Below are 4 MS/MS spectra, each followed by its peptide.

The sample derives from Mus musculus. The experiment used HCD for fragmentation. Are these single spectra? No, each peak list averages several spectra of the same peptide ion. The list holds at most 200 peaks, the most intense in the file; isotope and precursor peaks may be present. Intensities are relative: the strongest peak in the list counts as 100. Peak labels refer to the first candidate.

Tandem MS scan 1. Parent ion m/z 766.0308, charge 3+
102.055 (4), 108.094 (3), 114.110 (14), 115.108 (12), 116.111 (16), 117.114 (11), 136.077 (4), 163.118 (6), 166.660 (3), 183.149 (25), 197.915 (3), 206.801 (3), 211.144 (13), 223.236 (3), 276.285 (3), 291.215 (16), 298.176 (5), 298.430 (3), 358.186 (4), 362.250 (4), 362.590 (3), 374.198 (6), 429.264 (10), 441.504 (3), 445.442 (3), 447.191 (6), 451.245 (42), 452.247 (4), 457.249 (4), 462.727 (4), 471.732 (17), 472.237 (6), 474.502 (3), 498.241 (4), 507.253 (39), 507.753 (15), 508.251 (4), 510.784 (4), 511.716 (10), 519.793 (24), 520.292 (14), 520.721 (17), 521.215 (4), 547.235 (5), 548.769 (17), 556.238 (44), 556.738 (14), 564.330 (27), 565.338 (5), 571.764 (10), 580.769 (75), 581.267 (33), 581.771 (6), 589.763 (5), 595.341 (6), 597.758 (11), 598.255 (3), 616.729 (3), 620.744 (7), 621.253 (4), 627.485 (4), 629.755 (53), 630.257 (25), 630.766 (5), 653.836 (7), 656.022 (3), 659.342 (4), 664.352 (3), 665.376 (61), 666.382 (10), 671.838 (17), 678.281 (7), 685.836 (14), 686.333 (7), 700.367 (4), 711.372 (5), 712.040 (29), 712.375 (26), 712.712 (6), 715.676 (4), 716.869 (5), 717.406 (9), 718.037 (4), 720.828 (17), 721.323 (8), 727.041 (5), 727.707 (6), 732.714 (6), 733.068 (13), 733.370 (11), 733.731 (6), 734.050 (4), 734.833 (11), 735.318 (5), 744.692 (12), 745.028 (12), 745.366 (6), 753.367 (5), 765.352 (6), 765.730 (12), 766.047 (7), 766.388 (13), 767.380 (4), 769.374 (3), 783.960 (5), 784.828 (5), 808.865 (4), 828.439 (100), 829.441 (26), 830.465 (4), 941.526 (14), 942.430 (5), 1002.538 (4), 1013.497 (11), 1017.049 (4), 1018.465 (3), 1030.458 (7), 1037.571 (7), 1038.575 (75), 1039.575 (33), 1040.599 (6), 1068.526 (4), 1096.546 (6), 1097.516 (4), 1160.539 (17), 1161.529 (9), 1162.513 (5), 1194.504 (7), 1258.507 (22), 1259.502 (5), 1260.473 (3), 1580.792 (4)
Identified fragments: 291.22 y(1)+ +K(+144.10), 451.25 y(2)+ +C(+57.02), 564.33 y(3)+ +L, 665.38 y(4)+ +T, 828.44 y(5)+ +Y, 941.53 y(6)+ +L, 1038.58 y(7)+ +P, 519.79 y(7)++, 429.26 b(2)+ +(+144.10)-RQ, 520.72 b(7)++, 556.24 b(8)++ +A, 1258.51 b(9)+ +M(+15.99), 629.76 b(9)++, 678.28 b(10)++ +P, 510.78 y(7)-H2O++, 595.34 b(4)-H3PO4+, 298.18 b(4)-H3PO4++, 447.19 b(6)-H2O++, 471.73 b(7)-H3PO4++, 511.72 b(7)-H2O++, 1013.50 b(8)-H3PO4+, 507.25 b(8)-H3PO4++, 547.24 b(8)-H2O++, 1160.54 b(9)-H3PO4+, 1194.50 b(9)-CH4SO+, 580.77 b(9)-H3PO4++, 620.74 b(9)-H2O++, 685.84 b(11)-H3PO4++, 733.37 parent-H3PO4+++, 744.69 parent-CH4SO+++, 183.15 int. PL-CO, 211.14 int. PL, 102.06 Imm-E, 136.08 Imm-Y, 114.11 reporter, 115.11 reporter, 116.11 reporter, 117.11 reporter, 452.25 y(2)+ 13C, 472.24 b(7)-H3PO4++ 13C, 507.75 b(8)-H3PO4++ 13C, 508.25 b(8)-H3PO4++ 13C2, 520.29 y(7)++ 13C, 521.22 b(7)++ 13C, 556.74 b(8)++ 13C, 565.34 y(3)+ 13C, 581.27 b(9)-H3PO4++ 13C, 581.77 b(9)-H3PO4++ 13C2, 621.25 b(9)-H2O++ 13C, 630.26 b(9)++ 13C, 630.77 b(9)++ 13C2, 666.38 y(4)+ 13C, 686.33 b(11)-H3PO4++ 13C, 745.03 parent-CH4SO+++ 13C, 745.37 parent-CH4SO+++ 13C2, 829.44 y(5)+ 13C, 1039.58 y(7)+ 13C, 1161.53 b(9)-H3PO4+ 13C, 1259.50 b(9)+ 13C
Proposed peptide: (+144.10)-RQPS(+79.97)MSEAM(+15.99)PLYTLC(+57.02)K(+144.10), 0.85; else (+144.10)-RQPSMS(+79.97)EAM(+15.99)PLYTLC(+57.02)K(+144.10), 0.15
The site of the modification is ambiguous.
Matched intensity: 71%
From protein: RNA polymerase II subunit A C-terminal domain phosphatase (Ctdp1, Q7TSG2)

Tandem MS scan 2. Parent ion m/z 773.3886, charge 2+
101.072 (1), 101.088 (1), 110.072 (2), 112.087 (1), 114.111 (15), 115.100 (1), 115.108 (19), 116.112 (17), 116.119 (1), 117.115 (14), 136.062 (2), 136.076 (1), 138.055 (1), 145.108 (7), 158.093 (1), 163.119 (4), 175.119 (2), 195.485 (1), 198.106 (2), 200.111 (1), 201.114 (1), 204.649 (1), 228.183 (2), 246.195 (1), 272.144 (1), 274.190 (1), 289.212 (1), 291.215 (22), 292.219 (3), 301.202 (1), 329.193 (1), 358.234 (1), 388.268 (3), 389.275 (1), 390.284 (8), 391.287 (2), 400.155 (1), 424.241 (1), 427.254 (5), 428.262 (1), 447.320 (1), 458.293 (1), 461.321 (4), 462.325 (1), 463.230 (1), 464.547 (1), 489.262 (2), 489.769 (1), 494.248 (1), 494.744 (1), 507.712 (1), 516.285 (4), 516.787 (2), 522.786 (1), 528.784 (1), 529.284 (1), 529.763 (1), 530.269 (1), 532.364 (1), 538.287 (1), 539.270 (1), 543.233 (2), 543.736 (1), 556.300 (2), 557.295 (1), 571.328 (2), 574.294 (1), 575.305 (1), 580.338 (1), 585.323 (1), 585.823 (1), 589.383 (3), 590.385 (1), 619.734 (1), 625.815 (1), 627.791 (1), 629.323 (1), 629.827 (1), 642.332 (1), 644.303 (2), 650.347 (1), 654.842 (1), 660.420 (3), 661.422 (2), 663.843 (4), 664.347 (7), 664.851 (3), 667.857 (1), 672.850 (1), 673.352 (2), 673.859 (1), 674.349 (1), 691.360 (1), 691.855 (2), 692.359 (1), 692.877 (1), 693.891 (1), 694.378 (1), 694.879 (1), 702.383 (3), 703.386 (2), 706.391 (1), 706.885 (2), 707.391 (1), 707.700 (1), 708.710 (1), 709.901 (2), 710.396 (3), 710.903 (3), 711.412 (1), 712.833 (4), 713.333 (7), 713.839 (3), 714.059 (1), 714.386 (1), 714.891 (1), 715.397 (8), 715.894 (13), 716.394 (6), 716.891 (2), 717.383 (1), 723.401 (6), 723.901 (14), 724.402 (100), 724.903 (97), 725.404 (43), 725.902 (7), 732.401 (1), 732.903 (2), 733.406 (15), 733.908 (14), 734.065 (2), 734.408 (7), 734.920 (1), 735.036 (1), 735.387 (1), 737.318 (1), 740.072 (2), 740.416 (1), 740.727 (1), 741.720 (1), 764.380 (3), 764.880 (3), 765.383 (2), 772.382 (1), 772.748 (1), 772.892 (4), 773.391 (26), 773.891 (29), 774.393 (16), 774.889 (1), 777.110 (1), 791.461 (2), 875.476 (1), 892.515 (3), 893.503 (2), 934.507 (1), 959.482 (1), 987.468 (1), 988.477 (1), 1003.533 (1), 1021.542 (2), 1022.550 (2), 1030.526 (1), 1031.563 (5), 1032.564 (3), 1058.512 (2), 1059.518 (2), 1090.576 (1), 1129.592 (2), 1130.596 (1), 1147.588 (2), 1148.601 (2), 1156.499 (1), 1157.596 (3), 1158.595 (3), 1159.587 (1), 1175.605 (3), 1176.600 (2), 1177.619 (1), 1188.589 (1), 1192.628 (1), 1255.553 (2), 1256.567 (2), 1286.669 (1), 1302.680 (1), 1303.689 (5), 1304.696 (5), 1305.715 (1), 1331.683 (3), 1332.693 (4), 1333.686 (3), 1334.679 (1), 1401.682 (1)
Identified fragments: 291.22 y(1)+ +K(+144.10), 390.28 y(2)+ +V, 461.32 y(3)+ +A, 532.36 y(4)+ +A, 589.38 y(5)+ +G, 660.42 y(6)+ +A, 791.46 y(7)+ +M, 892.52 y(8)+ +T, 1021.54 y(9)+ +E, 301.20 b(1)+ +(+144.10)-R, 358.23 b(2)+ +G, 507.71 b(8)++, 543.23 b(9)++ +A, 1156.50 b(10)+ +A, 1255.55 b(11)+ +V, 274.19 y(1)-NH3+, 875.48 y(8)-NH3+, 1003.53 y(9)-H2O+, 1090.58 y(10)-H3PO4+, 1147.59 y(11)-H3PO4+, 574.29 y(11)-H3PO4++, 427.25 b(3)-H3PO4+, 556.30 b(4)-H3PO4+, 737.32 b(5)-H2O+, 987.47 b(9)-H3PO4+, 494.25 b(9)-H3PO4++, 1058.51 b(10)-H3PO4+, 529.76 b(10)-H3PO4++, 1157.60 b(11)-H3PO4+, 724.40 parent-H3PO4++, 764.38 parent-H2O++, 764.88 parent-NH3++, 773.39 parent++, 112.09 Imm-R-NH3, 145.11 whole tag, 114.11 reporter, 115.11 reporter, 116.11 reporter, 116.12 reporter, 117.12 reporter, 292.22 y(1)+ 13C, 391.29 y(2)+ 13C, 428.26 b(3)-H3PO4+ 13C, 462.33 y(3)+ 13C, 494.74 b(9)-H3PO4++ 13C, 530.27 b(10)-H3PO4++ 13C, 543.74 b(9)++ 13C, 557.30 b(4)-H3PO4+ 13C, 590.39 y(5)+ 13C, 661.42 y(6)+ 13C, 724.90 parent-H3PO4++ 13C, 725.40 parent-H3PO4++ 13C2, 725.90 parent-H3PO4++ 13C3, 765.38 parent-NH3++ 13C, 773.89 parent++ 13C, 774.39 parent++ 13C2, 774.89 parent++ 13C3, 988.48 b(9)-H3PO4+ 13C, 1022.55 y(9)+ 13C, 1059.52 b(10)-H3PO4+ 13C, 1148.60 y(11)-H3PO4+ 13C, 1158.60 b(11)-H3PO4+ 13C, 1159.59 b(11)-H3PO4+ 13C2, 1256.57 b(11)+ 13C
Proposed peptide: (+144.10)-RGS(+79.97)ETMAGAAVK(+144.10), 0.98
Matched intensity: 66%
From protein: NAD(P)H-hydrate epimerase (Naxe, Q8K4Z3)

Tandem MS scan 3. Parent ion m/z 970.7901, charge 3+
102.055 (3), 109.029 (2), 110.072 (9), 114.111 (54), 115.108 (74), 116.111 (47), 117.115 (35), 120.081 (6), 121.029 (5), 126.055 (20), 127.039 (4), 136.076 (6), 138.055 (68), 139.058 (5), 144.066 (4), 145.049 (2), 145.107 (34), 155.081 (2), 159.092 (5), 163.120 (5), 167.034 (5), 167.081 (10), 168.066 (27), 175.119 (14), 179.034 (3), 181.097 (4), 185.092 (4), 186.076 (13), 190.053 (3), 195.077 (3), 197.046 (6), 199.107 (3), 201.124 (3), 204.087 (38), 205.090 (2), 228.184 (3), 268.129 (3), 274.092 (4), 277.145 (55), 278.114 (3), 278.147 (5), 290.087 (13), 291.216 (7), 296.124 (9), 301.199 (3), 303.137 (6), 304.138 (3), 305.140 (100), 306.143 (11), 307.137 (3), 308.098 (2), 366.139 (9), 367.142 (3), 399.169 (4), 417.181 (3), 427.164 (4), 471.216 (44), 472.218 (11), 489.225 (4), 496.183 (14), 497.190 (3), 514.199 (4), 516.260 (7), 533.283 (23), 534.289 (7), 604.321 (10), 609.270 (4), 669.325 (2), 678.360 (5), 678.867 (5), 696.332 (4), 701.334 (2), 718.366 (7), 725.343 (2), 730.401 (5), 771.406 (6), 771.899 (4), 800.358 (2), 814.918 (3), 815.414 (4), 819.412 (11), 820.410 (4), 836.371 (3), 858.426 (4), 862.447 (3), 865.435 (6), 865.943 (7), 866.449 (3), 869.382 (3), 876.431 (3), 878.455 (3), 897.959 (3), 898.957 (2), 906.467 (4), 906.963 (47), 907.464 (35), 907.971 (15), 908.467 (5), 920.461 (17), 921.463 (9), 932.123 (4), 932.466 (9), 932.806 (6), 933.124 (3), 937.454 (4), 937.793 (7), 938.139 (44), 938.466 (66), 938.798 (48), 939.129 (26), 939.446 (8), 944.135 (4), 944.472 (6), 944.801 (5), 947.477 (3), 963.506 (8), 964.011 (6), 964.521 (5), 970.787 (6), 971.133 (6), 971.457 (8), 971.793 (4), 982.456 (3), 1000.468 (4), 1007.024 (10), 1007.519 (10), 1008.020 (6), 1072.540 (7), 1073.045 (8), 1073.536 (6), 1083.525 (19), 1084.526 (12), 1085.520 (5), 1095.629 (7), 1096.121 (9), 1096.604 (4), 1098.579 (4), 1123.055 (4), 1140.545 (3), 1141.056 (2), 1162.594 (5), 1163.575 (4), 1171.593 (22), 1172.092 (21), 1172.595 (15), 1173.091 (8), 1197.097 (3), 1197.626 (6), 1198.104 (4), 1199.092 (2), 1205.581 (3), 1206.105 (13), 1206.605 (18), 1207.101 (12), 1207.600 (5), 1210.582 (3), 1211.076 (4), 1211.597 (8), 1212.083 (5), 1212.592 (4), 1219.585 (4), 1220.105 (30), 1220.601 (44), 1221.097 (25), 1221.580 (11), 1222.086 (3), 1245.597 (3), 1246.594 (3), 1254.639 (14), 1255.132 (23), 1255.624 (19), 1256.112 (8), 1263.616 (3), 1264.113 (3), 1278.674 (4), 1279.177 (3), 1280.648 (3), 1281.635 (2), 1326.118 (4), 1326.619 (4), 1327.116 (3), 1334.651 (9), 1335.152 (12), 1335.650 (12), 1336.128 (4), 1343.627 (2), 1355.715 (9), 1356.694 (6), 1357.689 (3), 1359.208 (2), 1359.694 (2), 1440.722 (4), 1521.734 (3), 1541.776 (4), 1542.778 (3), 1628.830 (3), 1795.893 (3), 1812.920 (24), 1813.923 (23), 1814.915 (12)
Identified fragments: 175.12 y(1)+ +R, 533.28 y(5)+, 604.32 y(6)+ +A, 718.37 y(7)+ +N, 819.41 y(8)+ +T, 920.46 y(9)+ +T, 1083.53 y(10)+ +Y, 1355.72 y(11)+ +K(+144.10), 678.36 y(11)++, 771.41 y(12)++ +W, 1628.83 y(13)+ +S, 814.92 y(13)++, 1812.92 y(15)+ +PS, 906.96 y(15)++, 963.51 y(16)++ +L, 1007.02 y(17)++ +S, 1072.54 y(18)++ +M, 1123.06 y(19)++ +T, 1171.59 y(20)++ +P, 305.14 b(1)+ +(+144.10)-C(+57.02), 516.26 y(5)-NH3+, 701.33 y(7)-NH3+, 1795.89 y(15)-NH3+, 897.96 y(15)-H2O++, 1162.59 y(20)-H2O++, 1206.11 y(21)-H3PO4++, 1254.64 y(22)-H3PO4++, 471.22 b(3)-H3PO4+, 800.36 b(6)-H3PO4+, 1000.47 b(8)-H3PO4+, 865.44 b(13)-H3PO4++, 1140.55 b(18)-H3PO4++, 277.15 a(1)+, 938.14 parent-H3PO4+++, 970.79 parent+++, 155.08 int. PG, 167.08 int. PS-H2O, 181.10 int. PT-H2O, 185.09 int. PS, 199.11 int. PT, 201.12 int. SL, 417.18 int. PTMS, 730.40 int. PSSWK(+144.10), 120.08 Imm-F, 136.08 Imm-Y, 159.09 Imm-W, 145.11 whole tag, 114.11 reporter, 115.11 reporter, 116.11 reporter, 117.12 reporter, 278.15 a(1)+ 13C, 306.14 b(1)+ 13C, 472.22 b(3)-H3PO4+ 13C, 534.29 y(5)+ 13C, 678.87 y(11)++ 13C, 771.90 y(12)++ 13C, 815.41 y(13)++ 13C, 820.41 y(8)+ 13C, 865.94 b(13)-H3PO4++ 13C, 866.45 b(13)-H3PO4++ 13C2, 907.46 y(15)++ 13C, 907.97 y(15)++ 13C2, 908.47 y(15)++ 13C3, 921.46 y(9)+ 13C, 938.47 parent-H3PO4+++ 13C, 938.80 parent-H3PO4+++ 13C2, 939.13 parent-H3PO4+++ 13C3, 964.01 y(16)++ 13C, 964.52 y(16)++ 13C2, 971.13 parent+++ 13C, 971.46 parent+++ 13C2, 971.79 parent+++ 13C3, 1007.52 y(17)++ 13C, 1008.02 y(17)++ 13C2, 1073.05 y(18)++ 13C, 1073.54 y(18)++ 13C2, 1084.53 y(10)+ 13C, 1085.52 y(10)+ 13C2, 1141.06 b(18)-H3PO4++ 13C, 1172.09 y(20)++ 13C, 1172.60 y(20)++ 13C2, 1173.09 y(20)++ 13C3, 1206.61 y(21)-H3PO4++ 13C, 1207.10 y(21)-H3PO4++ 13C2, 1207.60 y(21)-H3PO4++ 13C3, 1255.13 y(22)-H3PO4++ 13C, 1255.62 y(22)-H3PO4++ 13C2, 1256.11 y(22)-H3PO4++ 13C3, 1813.92 y(15)+ 13C, 1814.92 y(15)+ 13C2
Proposed peptide: (+144.10)-C(+57.02)PS(+79.97)PTMSLPSSWK(+144.10)YTTNAPGGFR, 0.85; else (+144.10)-C(+57.02)PSPT(+79.97)MSLPSSWK(+144.10)YTTNAPGGFR, 0.15
The site of the modification is ambiguous.
Matched intensity: 65%
From protein: Synaptopodin (Synpo, Q8CC35)

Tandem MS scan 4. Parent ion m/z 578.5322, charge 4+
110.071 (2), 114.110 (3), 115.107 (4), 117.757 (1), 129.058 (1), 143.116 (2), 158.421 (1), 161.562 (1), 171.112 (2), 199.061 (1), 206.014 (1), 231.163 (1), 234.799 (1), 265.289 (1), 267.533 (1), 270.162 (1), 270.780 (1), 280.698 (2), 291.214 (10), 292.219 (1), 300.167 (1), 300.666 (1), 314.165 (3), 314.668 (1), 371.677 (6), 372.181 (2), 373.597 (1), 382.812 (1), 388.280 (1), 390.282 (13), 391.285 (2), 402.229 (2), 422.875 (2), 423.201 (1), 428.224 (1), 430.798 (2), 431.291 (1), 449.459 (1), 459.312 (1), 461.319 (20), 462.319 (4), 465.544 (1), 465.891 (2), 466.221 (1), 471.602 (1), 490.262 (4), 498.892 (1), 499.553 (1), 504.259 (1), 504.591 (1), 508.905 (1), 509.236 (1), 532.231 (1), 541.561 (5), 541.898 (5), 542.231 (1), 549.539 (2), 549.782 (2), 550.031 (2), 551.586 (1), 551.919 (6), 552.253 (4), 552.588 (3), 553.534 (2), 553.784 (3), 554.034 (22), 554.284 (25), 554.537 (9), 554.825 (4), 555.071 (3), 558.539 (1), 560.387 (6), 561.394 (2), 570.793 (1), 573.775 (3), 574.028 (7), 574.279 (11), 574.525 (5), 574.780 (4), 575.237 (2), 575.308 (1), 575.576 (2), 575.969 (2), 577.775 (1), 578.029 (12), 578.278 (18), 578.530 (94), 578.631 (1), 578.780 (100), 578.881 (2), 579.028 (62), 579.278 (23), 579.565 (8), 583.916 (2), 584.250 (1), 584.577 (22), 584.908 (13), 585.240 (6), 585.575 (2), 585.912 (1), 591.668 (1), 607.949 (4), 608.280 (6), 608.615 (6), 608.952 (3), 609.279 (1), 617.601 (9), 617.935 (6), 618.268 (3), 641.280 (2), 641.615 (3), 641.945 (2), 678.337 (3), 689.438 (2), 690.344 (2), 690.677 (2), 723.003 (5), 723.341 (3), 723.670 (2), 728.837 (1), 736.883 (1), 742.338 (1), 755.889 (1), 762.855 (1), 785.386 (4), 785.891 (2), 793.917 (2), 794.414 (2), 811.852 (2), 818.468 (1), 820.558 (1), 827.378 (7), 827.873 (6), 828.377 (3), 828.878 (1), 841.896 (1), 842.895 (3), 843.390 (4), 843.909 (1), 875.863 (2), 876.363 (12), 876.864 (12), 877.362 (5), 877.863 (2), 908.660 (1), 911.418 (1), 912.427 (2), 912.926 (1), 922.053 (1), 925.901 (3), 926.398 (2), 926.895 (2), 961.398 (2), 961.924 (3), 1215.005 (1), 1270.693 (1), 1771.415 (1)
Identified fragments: 291.21 y(1)+ +K(+144.10), 390.28 y(2)+ +V, 461.32 y(3)+ +A, 231.16 y(3)++, 560.39 y(4)+ +V, 280.70 y(4)++, 689.44 y(5)+ +E, 818.47 y(6)+ +E, 728.84 y(11)++, 785.39 y(12)++ +L, 842.90 y(13)++ +D, 911.42 y(14)++ +H, 607.95 y(14)+++, 490.26 b(3)+ +(+144.10)-HAH, 314.17 b(4)++ +H, 742.34 b(5)+ +D, 371.68 b(5)++, 428.22 b(6)++ +L, 811.85 b(12)++, 541.56 b(12)+++, 876.36 b(13)++ +E, 584.58 b(13)+++, 925.90 b(14)++ +V, 617.60 b(14)+++, 961.40 b(15)++ +A, 641.28 b(15)+++, 793.92 y(13)-H3PO4++, 762.86 b(12)-H3PO4++, 827.38 b(13)-H3PO4++, 554.03 parent-H3PO4++++, 574.03 parent-H2O++++, 574.28 parent-NH3++++, 578.53 parent++++, 143.12 int. LG-CO, 171.11 int. LG, 423.20 int. HDLG, 110.07 Imm-H, 114.11 reporter, 115.11 reporter, 292.22 y(1)+ 13C, 314.67 b(4)++ 13C, 372.18 b(5)++ 13C, 391.29 y(2)+ 13C, 462.32 y(3)+ 13C, 541.90 b(12)+++ 13C, 542.23 b(12)+++ 13C2, 554.28 parent-H3PO4++++ 13C, 554.54 parent-H3PO4++++ 13C2, 561.39 y(4)+ 13C, 574.53 parent-NH3++++ 13C, 574.78 parent-NH3++++ 13C2, 578.78 parent++++ 13C, 579.03 parent++++ 13C2, 579.28 parent++++ 13C3, 584.91 b(13)+++ 13C, 585.24 b(13)+++ 13C2, 585.58 b(13)+++ 13C3, 608.28 y(14)+++ 13C, 608.62 y(14)+++ 13C2, 608.95 y(14)+++ 13C3, 617.94 b(14)+++ 13C, 618.27 b(14)+++ 13C2, 641.62 b(15)+++ 13C, 641.95 b(15)+++ 13C2, 785.89 y(12)++ 13C, 794.41 y(13)-H3PO4++ 13C, 827.87 b(13)-H3PO4++ 13C, 828.38 b(13)-H3PO4++ 13C2, 828.88 b(13)-H3PO4++ 13C3, 843.39 y(13)++ 13C, 876.86 b(13)++ 13C, 877.36 b(13)++ 13C2, 877.86 b(13)++ 13C3, 926.40 b(14)++ 13C, 926.90 b(14)++ 13C2
Proposed peptide: (+144.10)-HAHHDLGRES(+79.97)EEEVAVK(+144.10), 0.99
Matched intensity: 80%